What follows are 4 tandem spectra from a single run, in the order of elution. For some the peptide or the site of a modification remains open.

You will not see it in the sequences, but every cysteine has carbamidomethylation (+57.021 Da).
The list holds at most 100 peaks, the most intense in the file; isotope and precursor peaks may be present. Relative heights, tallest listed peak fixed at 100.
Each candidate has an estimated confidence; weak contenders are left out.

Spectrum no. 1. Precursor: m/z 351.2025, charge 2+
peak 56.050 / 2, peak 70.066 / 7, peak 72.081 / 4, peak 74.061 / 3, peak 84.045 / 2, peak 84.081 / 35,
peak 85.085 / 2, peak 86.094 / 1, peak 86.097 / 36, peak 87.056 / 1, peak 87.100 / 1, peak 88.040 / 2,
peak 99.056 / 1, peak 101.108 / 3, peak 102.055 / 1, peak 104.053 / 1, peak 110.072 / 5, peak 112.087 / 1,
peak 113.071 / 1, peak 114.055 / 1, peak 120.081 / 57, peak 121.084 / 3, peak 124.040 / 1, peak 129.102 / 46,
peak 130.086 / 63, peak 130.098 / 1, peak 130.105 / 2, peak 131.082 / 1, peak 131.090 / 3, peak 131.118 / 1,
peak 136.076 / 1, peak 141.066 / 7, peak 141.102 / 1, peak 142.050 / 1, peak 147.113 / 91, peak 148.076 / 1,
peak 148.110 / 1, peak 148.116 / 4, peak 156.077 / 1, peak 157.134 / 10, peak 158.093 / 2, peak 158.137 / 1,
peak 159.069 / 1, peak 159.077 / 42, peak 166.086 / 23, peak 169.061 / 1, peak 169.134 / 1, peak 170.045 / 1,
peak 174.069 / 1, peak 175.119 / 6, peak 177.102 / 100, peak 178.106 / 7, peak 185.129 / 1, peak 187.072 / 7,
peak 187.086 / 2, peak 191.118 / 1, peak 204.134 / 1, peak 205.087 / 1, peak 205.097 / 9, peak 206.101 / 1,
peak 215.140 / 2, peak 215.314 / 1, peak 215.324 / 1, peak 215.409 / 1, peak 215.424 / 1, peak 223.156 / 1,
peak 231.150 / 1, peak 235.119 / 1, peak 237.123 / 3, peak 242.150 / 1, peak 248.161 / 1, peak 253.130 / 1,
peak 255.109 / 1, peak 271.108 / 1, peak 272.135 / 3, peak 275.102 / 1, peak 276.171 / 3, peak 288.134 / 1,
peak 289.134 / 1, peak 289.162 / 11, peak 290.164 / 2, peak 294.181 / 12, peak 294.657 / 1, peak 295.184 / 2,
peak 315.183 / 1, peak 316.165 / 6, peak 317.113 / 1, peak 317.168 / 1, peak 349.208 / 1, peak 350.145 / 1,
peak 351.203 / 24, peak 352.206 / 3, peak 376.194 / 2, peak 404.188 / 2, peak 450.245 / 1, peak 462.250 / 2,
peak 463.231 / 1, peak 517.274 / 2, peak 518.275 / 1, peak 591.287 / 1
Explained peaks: -
Assignment: unassigned

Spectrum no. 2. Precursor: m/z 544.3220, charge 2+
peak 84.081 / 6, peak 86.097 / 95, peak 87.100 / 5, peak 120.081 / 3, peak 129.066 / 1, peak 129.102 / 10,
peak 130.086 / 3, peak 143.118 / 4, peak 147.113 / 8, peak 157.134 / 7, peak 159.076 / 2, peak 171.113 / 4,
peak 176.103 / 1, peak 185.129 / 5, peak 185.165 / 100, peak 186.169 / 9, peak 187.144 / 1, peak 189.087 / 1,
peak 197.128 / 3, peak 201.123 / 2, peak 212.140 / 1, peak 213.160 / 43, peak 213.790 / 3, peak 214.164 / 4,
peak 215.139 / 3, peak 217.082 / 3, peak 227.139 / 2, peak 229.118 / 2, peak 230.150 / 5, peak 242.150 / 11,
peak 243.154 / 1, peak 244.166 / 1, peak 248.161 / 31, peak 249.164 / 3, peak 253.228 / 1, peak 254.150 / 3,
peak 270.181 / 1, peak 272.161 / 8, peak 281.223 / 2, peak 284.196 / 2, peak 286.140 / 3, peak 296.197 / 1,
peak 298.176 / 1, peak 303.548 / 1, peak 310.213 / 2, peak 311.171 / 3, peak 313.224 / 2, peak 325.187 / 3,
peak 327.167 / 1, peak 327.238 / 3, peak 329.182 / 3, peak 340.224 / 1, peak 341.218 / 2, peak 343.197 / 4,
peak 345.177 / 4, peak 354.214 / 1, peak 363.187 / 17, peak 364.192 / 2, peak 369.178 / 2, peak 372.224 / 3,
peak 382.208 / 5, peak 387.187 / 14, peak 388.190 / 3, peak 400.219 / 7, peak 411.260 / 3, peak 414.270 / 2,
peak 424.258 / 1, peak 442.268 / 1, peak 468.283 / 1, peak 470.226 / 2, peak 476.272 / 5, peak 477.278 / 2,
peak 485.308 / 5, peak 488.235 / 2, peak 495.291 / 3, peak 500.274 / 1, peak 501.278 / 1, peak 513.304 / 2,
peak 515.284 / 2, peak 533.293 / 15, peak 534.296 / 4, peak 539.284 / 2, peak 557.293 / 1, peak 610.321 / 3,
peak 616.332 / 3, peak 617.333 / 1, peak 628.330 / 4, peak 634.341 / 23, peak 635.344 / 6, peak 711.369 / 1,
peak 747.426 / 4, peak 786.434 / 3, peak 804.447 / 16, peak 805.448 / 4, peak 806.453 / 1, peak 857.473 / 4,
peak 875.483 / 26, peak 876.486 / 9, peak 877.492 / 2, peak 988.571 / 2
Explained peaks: 147.113 = y1 +K, 248.161 = y2 +T, 185.129 = b2 +IA, 313.224 = b3 +K, 442.268 = b4 +E, 513.304 = b5 +A, 628.330 = b6 +D, 129.102 = y1-H2O, 130.086 = y1-NH3, 230.150 = y2-H2O, 296.197 = b3-NH3, 424.258 = b4-H2O, 495.291 = b5-H2O, 610.321 = b6-H2O, 157.134 = a2, 414.270 = a4, 485.308 = a5, 311.171 = internal AKE-H2O, 329.182 = internal AKE, 400.219 = internal AKEA, 84.081 = Imm-K-NH3, 86.097 = Imm-L/I, 87.100 = Imm-L/I isotope, 249.164 = y2 isotope
Assignment: IAKEADLVTK
Probability: 0.85
Alternative assignments: nothing close
Mass error: +0.9 ppm; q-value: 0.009

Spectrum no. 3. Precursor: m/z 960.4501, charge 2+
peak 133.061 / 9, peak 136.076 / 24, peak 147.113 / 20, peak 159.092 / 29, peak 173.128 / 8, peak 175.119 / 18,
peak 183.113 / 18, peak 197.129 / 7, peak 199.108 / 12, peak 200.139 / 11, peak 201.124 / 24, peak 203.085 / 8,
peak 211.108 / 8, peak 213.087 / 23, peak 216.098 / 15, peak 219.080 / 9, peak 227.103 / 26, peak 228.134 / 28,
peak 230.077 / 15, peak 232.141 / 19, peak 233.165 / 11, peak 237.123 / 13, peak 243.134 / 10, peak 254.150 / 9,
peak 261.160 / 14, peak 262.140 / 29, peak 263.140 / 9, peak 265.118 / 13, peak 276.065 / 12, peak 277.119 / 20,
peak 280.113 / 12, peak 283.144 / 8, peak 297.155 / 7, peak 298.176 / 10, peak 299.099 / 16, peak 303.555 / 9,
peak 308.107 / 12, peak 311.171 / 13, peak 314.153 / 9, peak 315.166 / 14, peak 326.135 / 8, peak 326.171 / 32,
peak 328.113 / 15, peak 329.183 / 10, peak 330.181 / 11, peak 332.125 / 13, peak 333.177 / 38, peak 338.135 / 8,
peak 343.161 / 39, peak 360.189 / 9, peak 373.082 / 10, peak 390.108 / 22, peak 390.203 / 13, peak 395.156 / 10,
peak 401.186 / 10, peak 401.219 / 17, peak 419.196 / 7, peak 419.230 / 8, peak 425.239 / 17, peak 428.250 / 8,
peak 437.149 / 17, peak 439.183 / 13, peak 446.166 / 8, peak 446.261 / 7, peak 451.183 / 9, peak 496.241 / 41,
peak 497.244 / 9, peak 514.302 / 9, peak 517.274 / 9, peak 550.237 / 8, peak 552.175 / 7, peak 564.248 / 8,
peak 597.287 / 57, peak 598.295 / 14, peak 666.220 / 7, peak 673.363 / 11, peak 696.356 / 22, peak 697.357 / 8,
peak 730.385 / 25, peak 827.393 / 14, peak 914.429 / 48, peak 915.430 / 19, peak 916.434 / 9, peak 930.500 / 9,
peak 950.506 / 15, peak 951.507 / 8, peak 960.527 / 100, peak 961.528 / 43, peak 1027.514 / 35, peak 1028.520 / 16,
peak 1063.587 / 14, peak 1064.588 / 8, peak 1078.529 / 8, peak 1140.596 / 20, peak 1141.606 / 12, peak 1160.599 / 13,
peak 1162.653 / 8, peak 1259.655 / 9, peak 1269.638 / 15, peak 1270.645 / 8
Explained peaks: -
Assignment: no reliable match
A peptide near this m/z would explain some peaks: INDCFELLSMVTYADK, 2+, precursor 959.95. Ions: 147.113 = y1, 228.134 = b2, 262.140 = y2, 333.177 = y3, 343.161 = b3, 496.241 = y4, 597.287 = y5, 696.356 = y6, 827.393 = y7, 914.429 = y8, 1027.514 = y9, 1140.596 = y10, 1269.638 = y11

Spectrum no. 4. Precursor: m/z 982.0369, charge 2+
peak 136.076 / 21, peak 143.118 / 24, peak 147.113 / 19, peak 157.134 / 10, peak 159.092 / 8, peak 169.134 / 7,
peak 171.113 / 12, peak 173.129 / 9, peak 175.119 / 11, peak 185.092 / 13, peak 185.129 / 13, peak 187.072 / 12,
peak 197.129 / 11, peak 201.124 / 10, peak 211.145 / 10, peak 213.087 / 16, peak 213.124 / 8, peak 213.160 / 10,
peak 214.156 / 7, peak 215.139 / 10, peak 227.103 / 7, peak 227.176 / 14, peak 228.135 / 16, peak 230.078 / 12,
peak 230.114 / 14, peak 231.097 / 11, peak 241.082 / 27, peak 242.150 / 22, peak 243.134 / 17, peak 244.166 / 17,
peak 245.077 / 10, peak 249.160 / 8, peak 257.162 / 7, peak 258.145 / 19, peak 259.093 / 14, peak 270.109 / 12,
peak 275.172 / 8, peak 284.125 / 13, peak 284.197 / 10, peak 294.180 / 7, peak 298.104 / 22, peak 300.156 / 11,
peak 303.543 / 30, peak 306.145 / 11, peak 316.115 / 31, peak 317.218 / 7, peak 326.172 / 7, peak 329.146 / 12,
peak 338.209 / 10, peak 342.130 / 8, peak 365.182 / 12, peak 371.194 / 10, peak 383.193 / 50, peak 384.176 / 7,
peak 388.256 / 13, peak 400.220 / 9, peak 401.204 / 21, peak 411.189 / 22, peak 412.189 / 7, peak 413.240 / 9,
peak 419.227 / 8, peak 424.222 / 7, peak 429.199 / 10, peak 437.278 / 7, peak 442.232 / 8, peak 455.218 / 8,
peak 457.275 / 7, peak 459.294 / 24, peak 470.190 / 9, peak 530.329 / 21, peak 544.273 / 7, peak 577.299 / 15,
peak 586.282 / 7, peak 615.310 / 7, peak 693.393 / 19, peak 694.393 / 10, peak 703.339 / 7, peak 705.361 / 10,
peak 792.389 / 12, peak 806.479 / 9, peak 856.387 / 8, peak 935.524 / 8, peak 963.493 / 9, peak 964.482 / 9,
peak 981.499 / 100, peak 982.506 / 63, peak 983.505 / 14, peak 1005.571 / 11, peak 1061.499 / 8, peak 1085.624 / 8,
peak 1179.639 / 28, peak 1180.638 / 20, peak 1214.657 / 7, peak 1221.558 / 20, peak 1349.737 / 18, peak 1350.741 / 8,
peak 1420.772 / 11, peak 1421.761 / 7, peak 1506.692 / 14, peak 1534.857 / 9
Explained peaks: -
Assignment: no peptide assigned
A peptide near this m/z would explain some peaks: EEGILAGISSGAAIYAAIQK, 2+, precursor 981.53. Ions: 147.113 = y1, 259.093 = b2, 275.172 = y2, 316.115 = b3, 388.256 = y3, 429.199 = b4, 459.294 = y4, 530.329 = y5, 693.393 = y6, 806.479 = y7, 1005.571 = y10, 1179.639 = y12, 1349.737 = y14, 1420.772 = y15

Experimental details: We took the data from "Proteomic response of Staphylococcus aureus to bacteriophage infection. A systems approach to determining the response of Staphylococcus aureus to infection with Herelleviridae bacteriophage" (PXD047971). This one is from Staphylococcus aureus. Conditions of this sample: strain: SA191REV (sequence type 239); material: cells; medium: LB. The enzyme used for digestion was trypsin. Instrument for these spectra: Q Exactive HF.